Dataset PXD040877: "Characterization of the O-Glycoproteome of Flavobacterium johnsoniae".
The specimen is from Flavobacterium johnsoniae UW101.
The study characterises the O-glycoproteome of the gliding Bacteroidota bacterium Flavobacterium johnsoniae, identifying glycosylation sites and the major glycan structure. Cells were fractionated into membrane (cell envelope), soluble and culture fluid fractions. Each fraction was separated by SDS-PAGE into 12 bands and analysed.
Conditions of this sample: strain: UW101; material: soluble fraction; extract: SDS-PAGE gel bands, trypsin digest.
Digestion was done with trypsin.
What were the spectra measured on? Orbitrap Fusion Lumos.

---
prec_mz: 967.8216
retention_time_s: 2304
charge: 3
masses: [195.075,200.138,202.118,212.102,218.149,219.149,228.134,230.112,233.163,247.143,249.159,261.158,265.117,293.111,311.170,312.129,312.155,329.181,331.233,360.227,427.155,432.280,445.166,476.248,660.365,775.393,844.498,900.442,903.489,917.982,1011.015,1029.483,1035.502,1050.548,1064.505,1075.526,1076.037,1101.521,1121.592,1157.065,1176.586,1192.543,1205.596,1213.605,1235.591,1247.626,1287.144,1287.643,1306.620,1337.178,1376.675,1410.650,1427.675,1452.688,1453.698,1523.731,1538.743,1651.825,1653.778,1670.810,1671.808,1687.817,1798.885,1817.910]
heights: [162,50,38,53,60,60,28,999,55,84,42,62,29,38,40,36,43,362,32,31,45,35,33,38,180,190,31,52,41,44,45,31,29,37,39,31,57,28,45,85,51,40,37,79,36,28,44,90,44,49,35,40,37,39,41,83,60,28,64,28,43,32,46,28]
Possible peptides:
  TQVFLYEADTDRLVEAFKN(+0.98)NNTIAK (0.95)
Precursor error: -4.4 ppm
Matched intensity: 71%
Bond coverage: 16 of 24
From protein: Aconitase (Fjoh_1951, A5FII7)
Protein's organism: Flavobacterium johnsoniae
Neutral mass: 2900.443 Da
What each peak is: y2-H2O (200.14), a2 (202.12), b2-H2O (212.10), y2 (218.15), int. VF-CO (219.15), int. QV (228.13), b2 (230.11), int. FL-CO (233.16), int. VF (247.14), int. FL (261.16), int. YE-CO (265.12), int. YE (293.11), b3-H2O (311.17), b3-NH3 (312.16), b3 (329.18), y3 (331.23), int. VFL (360.23), y4 (432.28), int. N(+0.98)NNT (445.17), b4 (476.25), y6 (660.37), y7 (775.39), y8 (903.49), y16^2+ (917.98), y18^2+ (1011.02), y9 (1050.55), y19^2+ (1075.53), y19^2+ 13C (1076.04), y10 (1121.59), y20^2+ (1157.07), y21^2+ (1213.61), b21^2+ (1235.59), y22^2+ (1287.14), y22^2+ 13C (1287.64), b14 (1651.83)